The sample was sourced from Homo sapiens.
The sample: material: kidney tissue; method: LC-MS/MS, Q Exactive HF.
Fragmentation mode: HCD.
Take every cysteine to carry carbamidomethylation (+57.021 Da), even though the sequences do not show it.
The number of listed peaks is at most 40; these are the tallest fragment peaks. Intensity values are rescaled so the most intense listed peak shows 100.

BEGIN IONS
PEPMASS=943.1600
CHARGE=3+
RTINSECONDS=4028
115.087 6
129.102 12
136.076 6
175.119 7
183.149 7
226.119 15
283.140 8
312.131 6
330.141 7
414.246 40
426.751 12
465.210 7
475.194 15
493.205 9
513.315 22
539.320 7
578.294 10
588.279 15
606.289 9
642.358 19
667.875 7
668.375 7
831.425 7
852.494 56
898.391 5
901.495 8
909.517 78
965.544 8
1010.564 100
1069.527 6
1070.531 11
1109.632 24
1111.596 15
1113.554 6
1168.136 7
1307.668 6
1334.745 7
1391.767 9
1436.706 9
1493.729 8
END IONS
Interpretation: GGAGSYIYEKPLAEGPQVTGPIEVPAAR (confidence 99%)
Modified residues: none | Molecular formula: C127H199N33O40 | Calculated monoisotopic mass: 2826.4552 Da | Share of listed intensity explained: 90% | Bond coverage: 16 of 27 | Source protein: Cysteine-rich protein 2 (CRIP2, P52943) | Protein positions: 70-97 | Organism: Homo sapiens | Precursor neutral mass: 2826.458 Da
Interpreted peaks: 175.12 is y1+ | 414.25 is y4+ | 513.32 is y5+ | 642.36 is y6+ | 852.49 is y8+ | 426.75 is y8++ | 909.52 is y9+ | 1010.56 is y10+ | 1109.63 is y11+ | 1334.75 is y13+ | 667.88 is y13++ | 1391.77 is y14+ | 901.50 is y18++ | 965.54 is y19++ | 1111.60 is y21++ | 1168.14 is y22++ | 330.14 is b5+ | 493.21 is b6+ | 606.29 is b7+ | 898.39 is b9+ | 1307.67 is b13+ | 1436.71 is b14+ | 1493.73 is b15+ | 312.13 is b5-H2O+ | 475.19 is b6-H2O+ | 588.28 is b7-H2O+ | 465.21 is a6+ | 578.29 is a7+ | 226.12 is internal PQ | 283.14 is internal GPQ | 136.08 is immonium Y | 668.38 is y13++ isotope